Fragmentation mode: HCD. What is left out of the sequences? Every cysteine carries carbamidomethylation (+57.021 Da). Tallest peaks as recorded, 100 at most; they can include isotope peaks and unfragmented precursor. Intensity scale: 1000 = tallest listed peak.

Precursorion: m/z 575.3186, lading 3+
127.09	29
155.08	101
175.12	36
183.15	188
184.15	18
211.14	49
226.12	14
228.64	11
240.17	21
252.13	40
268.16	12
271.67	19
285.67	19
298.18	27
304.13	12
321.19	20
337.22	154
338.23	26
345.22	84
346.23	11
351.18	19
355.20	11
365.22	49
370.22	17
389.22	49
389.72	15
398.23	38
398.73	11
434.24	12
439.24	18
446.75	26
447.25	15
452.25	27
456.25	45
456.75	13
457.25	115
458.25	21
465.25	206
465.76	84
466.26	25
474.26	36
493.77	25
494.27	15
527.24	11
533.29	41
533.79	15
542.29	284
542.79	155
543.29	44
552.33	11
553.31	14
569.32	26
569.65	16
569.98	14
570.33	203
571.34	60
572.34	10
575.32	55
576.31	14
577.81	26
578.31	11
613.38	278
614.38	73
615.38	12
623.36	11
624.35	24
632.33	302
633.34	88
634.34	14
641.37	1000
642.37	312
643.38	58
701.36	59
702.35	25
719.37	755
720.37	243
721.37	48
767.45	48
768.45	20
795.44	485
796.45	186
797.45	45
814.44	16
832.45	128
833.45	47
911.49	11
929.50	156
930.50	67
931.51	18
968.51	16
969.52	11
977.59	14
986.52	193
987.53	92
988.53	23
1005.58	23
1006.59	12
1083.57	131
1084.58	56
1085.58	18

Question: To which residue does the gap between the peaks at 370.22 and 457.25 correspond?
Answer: A difference of 87.03 is observed; it matches serine (S), residue mass 87.03.

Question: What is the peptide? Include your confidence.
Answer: RVNSLAPGPISGTEGLR - very high, 99%

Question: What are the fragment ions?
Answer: int(PG-CO) = 127.09, int(PG) = 155.08, y1+ = 175.12, int(PI-CO) = 183.15, int(PI-CO) 13C = 184.15, int(PI) = 211.14, int(APG) = 226.12, int(PGP) = 252.13, int(GPI) = 268.16, b5++ = 285.67, int(PIS) = 298.18, b6++ = 321.19, y3+ = 345.22, y3+ 13C = 346.23, y7-H2O++ = 351.18, int(GPIS) = 355.20, int(PGPI) = 365.22, b3+ = 370.22, b8-H2O++ = 389.22, b8-H2O++ 13C = 389.72, b8++ = 398.23, b8++ 13C = 398.73, b4-H2O+ = 439.24, b9++ = 446.75, y14+++ = 452.25, y4-H2O+ = 456.25, b4+ = 457.25, b4+ 13C = 458.25, y9++ = 465.25, y9++ 13C = 465.76, y9++ 13C2 = 466.26, y4+ = 474.26, y10++ = 493.77, y10++ 13C = 494.27, y11-H2O++ = 533.29, y11-H2O++ 13C = 533.79, y11++ = 542.29, y11++ 13C = 542.79, b5-H2O+ = 552.33, b5-NH3+ = 553.31, b5+ = 570.33, b5+ 13C = 571.34, b5+ 13C2 = 572.34, precursor+++ = 575.32, y12++ = 577.81, y12++ 13C = 578.31, a6+ = 613.38, a6+ 13C = 614.38, b6-H2O+ = 623.36, b6-NH3+ = 624.35, y6+ = 632.33, y6+ 13C = 633.34, y6+ 13C2 = 634.34, b6+ = 641.37, b6+ 13C = 642.37, b6+ 13C2 = 643.38, y7-H2O+ = 701.36, y7+ = 719.37, y7+ 13C = 720.37, y7+ 13C2 = 721.37, a8+ = 767.45, a8+ 13C = 768.45, b8+ = 795.44, b8+ 13C = 796.45, b8+ 13C2 = 797.45, y8-H2O+ = 814.44, y8+ = 832.45, y8+ 13C = 833.45, y9-H2O+ = 911.49, y9+ = 929.50, y9+ 13C = 930.50, y10-H2O+ = 968.51, y10-H2O+ 13C = 969.52, a10+ = 977.59, y10+ = 986.52, y10+ 13C = 987.53, y10+ 13C2 = 988.53, b10+ = 1005.58, y11+ = 1083.57, y11+ 13C = 1084.58, y11+ 13C2 = 1085.58